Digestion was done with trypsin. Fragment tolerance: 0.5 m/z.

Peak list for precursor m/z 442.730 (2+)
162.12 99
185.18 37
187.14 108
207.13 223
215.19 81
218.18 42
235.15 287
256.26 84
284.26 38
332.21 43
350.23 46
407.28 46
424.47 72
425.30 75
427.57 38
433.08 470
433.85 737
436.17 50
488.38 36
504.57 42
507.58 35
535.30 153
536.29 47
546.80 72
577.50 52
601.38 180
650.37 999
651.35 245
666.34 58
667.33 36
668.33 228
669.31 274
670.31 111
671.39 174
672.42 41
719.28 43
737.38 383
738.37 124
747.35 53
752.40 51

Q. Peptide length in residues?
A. Residue count: 8.

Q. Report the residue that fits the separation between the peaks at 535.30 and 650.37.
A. The interval measures 115.07 and matches aspartate (D), residue mass 115.03.

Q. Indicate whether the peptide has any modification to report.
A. Nope.

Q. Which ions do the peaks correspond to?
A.
218.18  y2
535.30  y5
650.37  y6
737.38  y7
235.15  b2
350.23  b3
407.28  b4
667.33  b6
738.37  b7
332.21  b3-H2O
207.13  a2
433.85  precursor-H2O++
651.35  y6 isotope

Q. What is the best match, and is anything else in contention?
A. FSDGFIAK, very strong, 99%